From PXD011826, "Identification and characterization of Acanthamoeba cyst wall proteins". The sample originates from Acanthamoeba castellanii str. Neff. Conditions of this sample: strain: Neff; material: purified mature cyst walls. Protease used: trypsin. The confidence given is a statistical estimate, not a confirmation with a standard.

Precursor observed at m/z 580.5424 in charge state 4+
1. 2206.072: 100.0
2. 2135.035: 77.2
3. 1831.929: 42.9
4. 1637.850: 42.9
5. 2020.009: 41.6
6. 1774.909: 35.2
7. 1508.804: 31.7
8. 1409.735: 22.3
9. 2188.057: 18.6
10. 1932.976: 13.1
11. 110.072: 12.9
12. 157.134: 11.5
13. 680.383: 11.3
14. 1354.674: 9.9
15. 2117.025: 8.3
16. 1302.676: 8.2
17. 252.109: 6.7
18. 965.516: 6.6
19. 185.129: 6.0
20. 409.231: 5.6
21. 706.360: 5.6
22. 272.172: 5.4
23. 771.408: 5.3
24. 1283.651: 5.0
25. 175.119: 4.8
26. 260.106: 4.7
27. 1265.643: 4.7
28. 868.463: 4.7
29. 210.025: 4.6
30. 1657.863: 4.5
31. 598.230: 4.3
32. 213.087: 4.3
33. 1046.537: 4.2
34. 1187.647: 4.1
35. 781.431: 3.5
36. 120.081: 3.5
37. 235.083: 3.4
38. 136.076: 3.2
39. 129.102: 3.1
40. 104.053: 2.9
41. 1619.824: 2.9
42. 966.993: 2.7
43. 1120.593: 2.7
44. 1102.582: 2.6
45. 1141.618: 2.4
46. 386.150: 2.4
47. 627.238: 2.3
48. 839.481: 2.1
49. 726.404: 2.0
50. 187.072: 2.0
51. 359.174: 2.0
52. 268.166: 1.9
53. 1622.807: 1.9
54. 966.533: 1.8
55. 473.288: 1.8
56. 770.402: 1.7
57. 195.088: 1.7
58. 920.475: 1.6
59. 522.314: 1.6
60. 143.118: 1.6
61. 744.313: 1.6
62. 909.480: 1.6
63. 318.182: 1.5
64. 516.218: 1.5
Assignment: IADSTGHEVGYIREESSLISR (0.99)
Modified residues: none | Formula: C98H159N29O36 | Calculated mass: 2318.1503 Da | Intensity explained: 75% | Cleavages seen: 11 of 20 | Source protein: C2 domain containing protein (ACA1_077030, L8GL98) | Organism: Acanthamoeba castellanii | Measured neutral mass: 2318.140 Da
Annotated peaks: {"110.072": "immonium H", "136.076": "immonium Y", "157.134": "a2", "175.119": "y1", "185.129": "b2", "187.072": "int AD", "195.088": "int GH", "920.475": "y8", "966.993": "y17++", "1409.735": "y12", "1508.804": "y13", "1619.824": "y14-H2O", "1637.850": "y14", "1774.909": "y15", "1831.929": "y16", "1932.976": "y17", "2020.009": "y18", "2117.025": "y19-H2O", "2135.035": "y19", "2188.057": "y20-H2O", "2206.072": "y20"}